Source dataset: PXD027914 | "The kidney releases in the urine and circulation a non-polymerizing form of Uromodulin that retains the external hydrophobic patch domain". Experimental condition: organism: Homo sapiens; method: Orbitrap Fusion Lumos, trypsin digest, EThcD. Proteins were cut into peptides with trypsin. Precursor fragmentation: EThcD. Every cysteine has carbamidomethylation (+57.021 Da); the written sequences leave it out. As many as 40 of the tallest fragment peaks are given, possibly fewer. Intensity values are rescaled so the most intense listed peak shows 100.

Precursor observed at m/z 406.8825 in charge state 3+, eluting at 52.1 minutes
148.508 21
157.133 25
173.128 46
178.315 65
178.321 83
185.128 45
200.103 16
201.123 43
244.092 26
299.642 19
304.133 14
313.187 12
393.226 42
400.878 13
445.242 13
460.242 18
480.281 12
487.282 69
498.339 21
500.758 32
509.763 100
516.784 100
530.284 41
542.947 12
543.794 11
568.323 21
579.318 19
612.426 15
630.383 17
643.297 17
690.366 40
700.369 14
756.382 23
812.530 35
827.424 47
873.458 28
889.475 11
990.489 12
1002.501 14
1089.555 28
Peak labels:
| m/z | ion |
|---|---|
| 173.128 | a2 |
| 201.123 | b2 |
| 393.226 | z3 |
| 400.878 | precursor-H2O(3+) |
| 445.242 | y7(2+) |
| 500.758 | y8-H2O(2+) |
| 509.763 | y8(2+) |
| 530.284 | z4 |
| 690.366 | c6 |
| 827.424 | c7 |
| 873.458 | z7 |
| 889.475 | y7 |
| 990.489 | c8 |
| 1002.501 | z8 |
| 1089.555 | c9 |
Putative peptide: SLETIEHYVK - very strong
Modified residues: none
Formula: C55H87N13O18
Bonds covered: 6 of 9
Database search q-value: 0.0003
Order not fixed by the main ion series: S1-L2, T4-E6